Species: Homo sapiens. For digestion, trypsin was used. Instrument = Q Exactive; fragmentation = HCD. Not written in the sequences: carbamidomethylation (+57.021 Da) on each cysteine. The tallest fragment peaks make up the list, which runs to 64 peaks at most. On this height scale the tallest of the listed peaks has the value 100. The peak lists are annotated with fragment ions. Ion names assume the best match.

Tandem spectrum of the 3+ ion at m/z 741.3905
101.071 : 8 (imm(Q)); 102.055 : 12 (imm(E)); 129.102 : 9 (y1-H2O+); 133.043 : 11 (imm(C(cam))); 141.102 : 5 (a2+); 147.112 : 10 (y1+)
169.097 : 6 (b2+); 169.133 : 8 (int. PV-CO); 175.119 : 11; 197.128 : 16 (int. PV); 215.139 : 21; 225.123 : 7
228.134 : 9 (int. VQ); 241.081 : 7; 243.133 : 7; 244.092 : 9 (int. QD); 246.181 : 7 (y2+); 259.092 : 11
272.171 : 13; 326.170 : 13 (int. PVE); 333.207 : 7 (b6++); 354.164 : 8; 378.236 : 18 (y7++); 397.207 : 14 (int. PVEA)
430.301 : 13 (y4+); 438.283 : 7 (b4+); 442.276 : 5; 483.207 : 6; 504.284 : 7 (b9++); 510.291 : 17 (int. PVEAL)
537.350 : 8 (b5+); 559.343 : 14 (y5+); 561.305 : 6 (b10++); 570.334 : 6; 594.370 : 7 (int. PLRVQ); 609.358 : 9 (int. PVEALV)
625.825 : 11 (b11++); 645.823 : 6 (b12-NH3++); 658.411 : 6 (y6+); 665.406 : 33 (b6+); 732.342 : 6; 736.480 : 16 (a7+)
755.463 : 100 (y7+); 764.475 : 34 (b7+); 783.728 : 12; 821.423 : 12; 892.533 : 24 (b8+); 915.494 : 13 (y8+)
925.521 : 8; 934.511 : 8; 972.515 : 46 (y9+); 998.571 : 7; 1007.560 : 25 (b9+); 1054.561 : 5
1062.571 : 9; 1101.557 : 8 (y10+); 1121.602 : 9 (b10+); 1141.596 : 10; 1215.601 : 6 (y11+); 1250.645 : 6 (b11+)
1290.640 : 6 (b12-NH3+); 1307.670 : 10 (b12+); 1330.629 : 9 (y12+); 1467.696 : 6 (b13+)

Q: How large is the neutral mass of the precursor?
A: 2221.150 Da, calculated as (m/z − 1.00728) × 3.

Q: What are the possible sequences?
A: APLRVQVQDNEGCPVEALVK, probability 0.99

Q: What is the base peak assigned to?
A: Peak at m/z 755.463, assigned y7+: the last 7 residues (PVEALVK), charge 1+.

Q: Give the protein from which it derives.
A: Filamin-A (FLNA, P21333), residues 705 to 724.

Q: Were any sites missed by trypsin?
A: 1, C-terminal to R4.

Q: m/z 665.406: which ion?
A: The identity of the m/z 665.406 peak is b6+: the first 6 residues (APLRVQ), charge 1+.